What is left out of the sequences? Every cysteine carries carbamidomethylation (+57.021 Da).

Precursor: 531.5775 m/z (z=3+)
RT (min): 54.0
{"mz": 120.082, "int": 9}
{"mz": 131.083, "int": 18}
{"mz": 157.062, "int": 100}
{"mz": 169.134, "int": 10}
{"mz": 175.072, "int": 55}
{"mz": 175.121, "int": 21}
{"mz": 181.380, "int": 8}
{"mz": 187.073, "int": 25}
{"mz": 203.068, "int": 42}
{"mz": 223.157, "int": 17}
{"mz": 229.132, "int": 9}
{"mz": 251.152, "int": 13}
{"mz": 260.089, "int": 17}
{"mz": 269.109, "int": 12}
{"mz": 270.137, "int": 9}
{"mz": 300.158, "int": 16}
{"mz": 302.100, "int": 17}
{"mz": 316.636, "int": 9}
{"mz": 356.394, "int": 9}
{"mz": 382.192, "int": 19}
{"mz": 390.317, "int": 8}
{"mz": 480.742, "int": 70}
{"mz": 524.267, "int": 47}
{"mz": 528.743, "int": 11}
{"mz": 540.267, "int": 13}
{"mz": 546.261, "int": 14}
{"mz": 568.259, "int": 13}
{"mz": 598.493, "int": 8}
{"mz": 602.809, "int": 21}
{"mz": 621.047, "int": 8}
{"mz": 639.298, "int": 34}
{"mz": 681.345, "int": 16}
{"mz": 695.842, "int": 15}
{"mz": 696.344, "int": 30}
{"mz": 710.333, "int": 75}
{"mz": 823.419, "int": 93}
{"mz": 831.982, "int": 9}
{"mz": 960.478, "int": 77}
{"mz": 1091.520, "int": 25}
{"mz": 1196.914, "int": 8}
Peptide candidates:
* SDGELMHLADFMAR 99%
Mass error: -1.0 ppm
Matched intensity: 72%
Source protein: Beta-galactosidase (LOC113504558, A0A7E5WQU6)
Neutral mass: 1591.711 Da
Residues the ladder does not order: S1-D2, F11-A13
Peaks accounted for:
{"mz": 120.082, "int": 9} = imm. F
{"mz": 131.083, "int": 18} = unassigned
{"mz": 157.062, "int": 100} = unassigned
{"mz": 169.134, "int": 10} = unassigned
{"mz": 175.072, "int": 55} = a(2)
{"mz": 175.121, "int": 21} = y(1)
{"mz": 181.380, "int": 8} = unassigned
{"mz": 187.073, "int": 25} = int. GE
{"mz": 203.068, "int": 42} = b(2)
{"mz": 223.157, "int": 17} = int. HL-CO
{"mz": 229.132, "int": 9} = y(2)-NH3
{"mz": 251.152, "int": 13} = int. HL
{"mz": 260.089, "int": 17} = b(3)
{"mz": 269.109, "int": 12} = int. MH
{"mz": 270.137, "int": 9} = unassigned
{"mz": 300.158, "int": 16} = int. GEL
{"mz": 302.100, "int": 17} = int. DGE
{"mz": 316.636, "int": 9} = unassigned
{"mz": 356.394, "int": 9} = unassigned
{"mz": 382.192, "int": 19} = int. LMH
{"mz": 390.317, "int": 8} = unassigned
{"mz": 480.742, "int": 70} = y(8)(2+)
{"mz": 524.267, "int": 47} = y(4)
{"mz": 528.743, "int": 11} = unassigned
{"mz": 540.267, "int": 13} = unassigned
{"mz": 546.261, "int": 14} = y(9)(2+)
{"mz": 568.259, "int": 13} = unassigned
{"mz": 598.493, "int": 8} = unassigned
{"mz": 602.809, "int": 21} = y(10)(2+)
{"mz": 621.047, "int": 8} = unassigned
{"mz": 639.298, "int": 34} = y(5)
{"mz": 681.345, "int": 16} = unassigned
{"mz": 695.842, "int": 15} = y(12)(2+)
{"mz": 696.344, "int": 30} = unassigned
{"mz": 710.333, "int": 75} = y(6)
{"mz": 823.419, "int": 93} = y(7)
{"mz": 831.982, "int": 9} = unassigned
{"mz": 960.478, "int": 77} = y(8)
{"mz": 1091.520, "int": 25} = y(9)
{"mz": 1196.914, "int": 8} = unassigned

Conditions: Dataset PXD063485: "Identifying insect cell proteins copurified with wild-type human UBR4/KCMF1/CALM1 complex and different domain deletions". The sample was taken from Trichoplusia ni. Enzyme used for proteolysis: trypsin. Acquisition: HCD on Orbitrap Exploris 480.